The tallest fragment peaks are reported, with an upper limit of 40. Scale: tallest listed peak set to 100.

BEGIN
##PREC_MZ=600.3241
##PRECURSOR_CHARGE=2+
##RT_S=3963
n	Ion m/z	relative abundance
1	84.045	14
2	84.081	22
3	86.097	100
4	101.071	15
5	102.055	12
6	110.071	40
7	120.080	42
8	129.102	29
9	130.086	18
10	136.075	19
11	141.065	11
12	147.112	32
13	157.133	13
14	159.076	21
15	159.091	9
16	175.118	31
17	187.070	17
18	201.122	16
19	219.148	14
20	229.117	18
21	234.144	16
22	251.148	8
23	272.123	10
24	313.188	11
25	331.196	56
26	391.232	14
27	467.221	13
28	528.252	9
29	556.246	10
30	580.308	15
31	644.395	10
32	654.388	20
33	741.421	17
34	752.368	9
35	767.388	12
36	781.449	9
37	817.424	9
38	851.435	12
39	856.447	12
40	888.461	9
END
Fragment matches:
84.08 K-NH3 immonium
86.10 L/I immonium
110.07 H immonium
120.08 F immonium
129.10 y1-H2O
130.09 y1-NH3
147.11 y1
201.12 internal TV
234.14 y2
251.15 internal HL
272.12 b3
313.19 y3-H2O
331.20 y3
391.23 y7++
528.25 a5
556.25 b5
644.40 y6
752.37 b7-H2O
781.45 y7
851.44 b8-H2O
Possible identities: {"GDVFHLTVPSK": "very high, 99%"}
Modified residues: none; Elemental formula: C55H86N14O16; Theoretical neutral mass: 1198.6346 Da; Error: -0.8 ppm; Share of listed intensity explained: 61%; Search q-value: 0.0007; From protein: Versican core protein (VCAN, P13611); Specificity: one end was not made by the enzyme; Order taken from the database: G1-V3, L6-V8

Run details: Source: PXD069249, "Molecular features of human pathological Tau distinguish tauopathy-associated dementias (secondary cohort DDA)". The sample was prepared from Homo sapiens. Recorded for this sample: material: brain tissue, Brodmann area 39; extract: sarkosyl-insoluble fraction; clinical group: corticobasal degeneration. The proteins were cleaved with trypsin. Fragmentation: HCD; instrument: Q Exactive HF.